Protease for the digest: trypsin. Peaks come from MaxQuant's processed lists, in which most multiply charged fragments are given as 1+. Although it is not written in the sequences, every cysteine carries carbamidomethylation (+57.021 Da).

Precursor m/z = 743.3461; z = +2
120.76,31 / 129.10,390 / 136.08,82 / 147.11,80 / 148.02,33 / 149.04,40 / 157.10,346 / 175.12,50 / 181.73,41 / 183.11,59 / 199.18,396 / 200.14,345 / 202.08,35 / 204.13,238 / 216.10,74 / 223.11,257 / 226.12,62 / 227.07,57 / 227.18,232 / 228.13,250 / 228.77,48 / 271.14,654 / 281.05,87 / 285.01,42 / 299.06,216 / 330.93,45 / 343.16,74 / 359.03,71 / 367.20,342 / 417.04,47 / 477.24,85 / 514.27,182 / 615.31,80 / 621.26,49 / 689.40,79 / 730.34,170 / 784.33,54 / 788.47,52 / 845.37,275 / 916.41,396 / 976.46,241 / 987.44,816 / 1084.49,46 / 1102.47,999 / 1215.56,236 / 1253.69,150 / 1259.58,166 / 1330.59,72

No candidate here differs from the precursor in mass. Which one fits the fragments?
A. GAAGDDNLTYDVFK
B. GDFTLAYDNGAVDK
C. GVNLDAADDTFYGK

C (GVNLDAADDTFYGK). Matches (b and y ions) = 1 for A, 1 for B and 13 for C.

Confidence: 99%
Assignments: 1102.47 (y_10), 987.44 (y_9), 271.14 (b_3), 916.41 (y_8), 129.10 (a_2), 157.10 (b_2), 200.14 (int(NL-CO)), 367.20 (y_3), 845.37 (y_7), 228.13 (int(NL)), 204.13 (y_2), 1215.56 (y_11), 514.27 (y_4), 730.34 (y_6), 136.08 (immonium Y), 615.31 (y_5), 147.11 (y_1), 343.16 (int(NLD))